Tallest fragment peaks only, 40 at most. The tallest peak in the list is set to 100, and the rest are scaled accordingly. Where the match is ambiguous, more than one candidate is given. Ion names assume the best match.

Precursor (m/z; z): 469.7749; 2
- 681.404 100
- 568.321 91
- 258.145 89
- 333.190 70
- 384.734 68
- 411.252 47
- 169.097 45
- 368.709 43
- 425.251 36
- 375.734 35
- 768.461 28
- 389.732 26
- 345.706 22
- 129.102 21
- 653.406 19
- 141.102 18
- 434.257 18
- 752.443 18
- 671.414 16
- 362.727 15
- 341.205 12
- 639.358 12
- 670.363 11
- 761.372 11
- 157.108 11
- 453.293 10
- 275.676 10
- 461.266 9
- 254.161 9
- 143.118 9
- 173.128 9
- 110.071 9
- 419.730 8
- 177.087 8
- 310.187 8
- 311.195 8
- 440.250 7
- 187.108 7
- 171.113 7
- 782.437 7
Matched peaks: 258.145 (y3+ +PAA) | 782.437 (y8+) | 254.161 (b2+ +RP) | 453.293 (b4+ +AK) | 568.321 (b5+ +D) | 681.404 (b6+ +L) | 341.205 (b6++) | 389.732 (b7++ +P) | 425.251 (b8++ +A) | 653.406 (a6+) | 461.266 (prec-NH3++)
Possible identities:
1. RPAKDLPAA, probability 99%
Elemental formula: C41H71N13O12; Calculated mass: 937.5345 Da; Backbone bonds with an ion: 7 of 8; From protein: Opsin-3 (OPN3, Q9H1Y3); Residues: 333-341; Taxon: Homo sapiens; Order not shown by the fragments: A3-K4

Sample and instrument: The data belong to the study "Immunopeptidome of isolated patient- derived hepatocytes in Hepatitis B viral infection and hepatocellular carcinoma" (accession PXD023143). Organism: Homo sapiens. Conditions of this sample: extract: HLA-I bound peptides (immunoprecipitation). No protease step here; the peptides were measured undigested. The fragmentation method was HCD, and the measurements were made on Orbitrap Fusion Lumos.